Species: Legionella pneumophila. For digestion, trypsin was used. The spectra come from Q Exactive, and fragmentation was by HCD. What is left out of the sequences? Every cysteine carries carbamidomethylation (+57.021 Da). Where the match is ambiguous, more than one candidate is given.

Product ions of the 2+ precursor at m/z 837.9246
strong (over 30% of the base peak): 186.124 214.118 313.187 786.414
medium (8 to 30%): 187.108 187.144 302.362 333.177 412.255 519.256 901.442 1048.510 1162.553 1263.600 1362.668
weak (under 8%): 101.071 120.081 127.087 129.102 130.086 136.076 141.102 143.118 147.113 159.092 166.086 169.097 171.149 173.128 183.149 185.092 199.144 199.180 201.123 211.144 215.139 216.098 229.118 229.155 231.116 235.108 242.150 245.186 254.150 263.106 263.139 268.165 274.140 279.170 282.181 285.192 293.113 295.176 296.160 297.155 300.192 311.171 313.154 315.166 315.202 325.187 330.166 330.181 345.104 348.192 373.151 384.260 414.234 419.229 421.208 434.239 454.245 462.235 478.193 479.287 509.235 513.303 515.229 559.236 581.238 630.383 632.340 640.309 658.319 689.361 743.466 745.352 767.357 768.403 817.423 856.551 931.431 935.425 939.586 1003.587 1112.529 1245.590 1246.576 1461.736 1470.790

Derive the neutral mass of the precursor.
With 1.00728 as the proton mass, (m/z − 1.00728) × 2 = 1673.835 Da.

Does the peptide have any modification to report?
None to report.

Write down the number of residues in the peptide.
15 residues long.

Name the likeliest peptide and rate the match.
NVVVTNFDPGIWGEK (confidence 0.99)

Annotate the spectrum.
immonium F: 120.081
y_1-H2O: 129.102
y_1-NH3: 130.086
y_1: 147.113
immonium W: 159.092
int. VV-CO: 171.149
int. VT-CO: 173.128
a_2: 186.124
int. VV: 199.144
int. VT: 201.123
b_2: 214.118
int. TN: 216.098
int. PGI: 268.165
int. VVT-H2O: 282.181
a_3: 285.192
b_3-H2O: 295.176
b_3-NH3: 296.160
int. VVT: 300.192
b_3: 313.187
y_3-H2O: 315.166
y_3: 333.177
int. WGE: 373.151
a_4: 384.260
b_4: 412.255
int. VVTN: 414.234
int. PGIW: 454.245
int. VTNF: 462.235
int. TNFD: 478.193
b_5: 513.303
y_4: 519.256
y_5: 632.340
int. PGIWGE: 640.309
y_6: 689.361
y_7-H2O: 768.403
y_7: 786.414
y_8: 901.442
y_9: 1048.510
y_10: 1162.553
y_11-H2O: 1245.590
y_11-NH3: 1246.576
y_11: 1263.600
y_12: 1362.668
y_13: 1461.736

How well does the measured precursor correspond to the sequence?
The mass error is -4.0 ppm, as the calculated m/z is 837.9279.

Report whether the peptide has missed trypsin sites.
No.

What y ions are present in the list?
y1, y3, y4, y5, y6, y7, y8, y9, y10, y11, y12 and y13.